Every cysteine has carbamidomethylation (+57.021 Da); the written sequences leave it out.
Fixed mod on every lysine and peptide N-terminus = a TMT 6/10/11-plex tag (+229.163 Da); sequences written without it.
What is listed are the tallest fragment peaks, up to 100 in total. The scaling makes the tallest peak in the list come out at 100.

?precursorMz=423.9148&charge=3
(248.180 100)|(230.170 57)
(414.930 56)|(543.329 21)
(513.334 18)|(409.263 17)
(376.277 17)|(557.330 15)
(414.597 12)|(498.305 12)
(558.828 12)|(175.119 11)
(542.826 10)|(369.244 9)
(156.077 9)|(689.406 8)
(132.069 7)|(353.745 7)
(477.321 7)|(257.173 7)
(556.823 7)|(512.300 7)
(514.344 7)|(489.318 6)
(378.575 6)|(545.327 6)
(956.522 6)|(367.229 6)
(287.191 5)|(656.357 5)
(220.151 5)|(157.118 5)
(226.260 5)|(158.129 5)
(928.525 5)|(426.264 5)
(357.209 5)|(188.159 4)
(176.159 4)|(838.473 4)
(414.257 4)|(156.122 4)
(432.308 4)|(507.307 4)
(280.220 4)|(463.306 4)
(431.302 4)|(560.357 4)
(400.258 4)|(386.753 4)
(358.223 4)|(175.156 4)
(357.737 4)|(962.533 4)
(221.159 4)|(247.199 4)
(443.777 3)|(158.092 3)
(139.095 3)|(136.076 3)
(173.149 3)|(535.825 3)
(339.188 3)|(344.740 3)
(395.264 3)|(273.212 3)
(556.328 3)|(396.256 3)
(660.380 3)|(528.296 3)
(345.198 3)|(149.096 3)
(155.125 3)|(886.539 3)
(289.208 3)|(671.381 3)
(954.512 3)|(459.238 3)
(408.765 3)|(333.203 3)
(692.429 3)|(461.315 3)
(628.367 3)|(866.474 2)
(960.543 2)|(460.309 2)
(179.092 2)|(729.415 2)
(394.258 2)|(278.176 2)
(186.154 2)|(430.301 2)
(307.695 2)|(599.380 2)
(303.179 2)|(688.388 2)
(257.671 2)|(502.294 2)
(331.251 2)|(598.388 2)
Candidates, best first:
1. GPGSQHTK, probability 90%
Molecular formula: C49[13C]8H94N14[15N]2O16
Share of listed intensity explained: 14%
From protein: DNA-binding protein RFX5 (RFX5, P48382)
Position in protein: 545-552
Observed mass: 1268.723 Da
Residues the ladder does not order: P2-S4
Peak labels: whole tag 230.170, b1 287.191, y3^2 307.695, y1 376.277, y2 477.321, b4 528.296, b5 656.357

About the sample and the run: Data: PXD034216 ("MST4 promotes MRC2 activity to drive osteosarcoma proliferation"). The sample under study is from Homo sapiens. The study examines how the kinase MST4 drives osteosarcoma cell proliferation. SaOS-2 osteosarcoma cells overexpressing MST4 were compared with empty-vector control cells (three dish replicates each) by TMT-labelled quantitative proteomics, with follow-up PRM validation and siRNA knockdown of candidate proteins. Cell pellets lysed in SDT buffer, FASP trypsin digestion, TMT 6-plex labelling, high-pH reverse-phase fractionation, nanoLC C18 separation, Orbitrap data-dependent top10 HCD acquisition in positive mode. Sample conditions: strain: SaOS-2; material: osteosarcoma cells; tmt mix: MST4 overexpression and empty vector control, three replicates each. The digestion used trypsin. Instrument: Orbitrap Fusion; fragmentation: HCD.